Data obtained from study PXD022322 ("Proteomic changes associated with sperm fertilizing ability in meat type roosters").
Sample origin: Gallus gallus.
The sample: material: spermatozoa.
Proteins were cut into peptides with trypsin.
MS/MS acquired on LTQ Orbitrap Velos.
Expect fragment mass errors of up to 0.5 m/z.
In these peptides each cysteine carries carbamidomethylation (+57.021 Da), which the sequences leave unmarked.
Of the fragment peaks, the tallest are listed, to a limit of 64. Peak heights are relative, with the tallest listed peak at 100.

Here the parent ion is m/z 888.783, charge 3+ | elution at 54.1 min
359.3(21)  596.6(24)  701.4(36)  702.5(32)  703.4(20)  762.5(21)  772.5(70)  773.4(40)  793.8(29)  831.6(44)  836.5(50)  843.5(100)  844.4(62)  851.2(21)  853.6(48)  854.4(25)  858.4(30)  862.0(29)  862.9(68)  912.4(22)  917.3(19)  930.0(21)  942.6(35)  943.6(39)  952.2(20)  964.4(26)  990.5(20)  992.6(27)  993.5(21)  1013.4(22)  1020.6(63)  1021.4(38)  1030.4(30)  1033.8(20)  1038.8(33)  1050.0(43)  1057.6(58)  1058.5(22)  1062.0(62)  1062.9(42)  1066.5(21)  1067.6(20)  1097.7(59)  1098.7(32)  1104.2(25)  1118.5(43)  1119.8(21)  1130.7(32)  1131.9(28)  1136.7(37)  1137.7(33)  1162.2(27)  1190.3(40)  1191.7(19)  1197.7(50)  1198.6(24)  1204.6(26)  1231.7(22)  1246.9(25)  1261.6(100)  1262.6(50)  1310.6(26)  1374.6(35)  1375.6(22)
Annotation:
m/z 701.4: y5+
m/z 772.5: y6+ +A
m/z 843.5: y7+ +A
m/z 942.6: y8+ +V
m/z 1057.6: y9+ +D
m/z 1204.6: y10+ +M[Oxidation]
m/z 1261.6: y11+ +G
m/z 1374.6: y12+ +I
m/z 851.2: y15++ +KVV
m/z 952.2: y17++ +SD
m/z 1033.8: y18++ +Y
m/z 1062.0: y19++ +G
m/z 1097.7: y20++ +A
m/z 1190.3: y22++ +GK
m/z 793.8: y22+++
m/z 1246.9: y23++ +I
m/z 762.5: b8+
m/z 964.4: b10+ +SD
m/z 1191.7: b12+ +KV
m/z 596.6: b12++
m/z 862.0: b17++
m/z 831.6: y23+++ or b9-H2O+
m/z 773.4: y6+ isotope
m/z 844.4: y7+ isotope
m/z 1058.5: y9+ isotope
m/z 1262.6: y11+ isotope
m/z 1375.6: y12+ isotope
Possible peptides:
  TAIGKAGYSDKVVIGM[Oxidation]DVAASEFYR: very high
Chemical formula: C118H186N30O38S
Theoretical neutral mass: 2663.3265 Da
Explained intensity: 48%
Taxon: Gallus gallus
Neutral mass: 2663.327 Da
Residues whose order the peaks leave open: T1-A2, G4-K5, S9-D10, K11-V12, S21-R25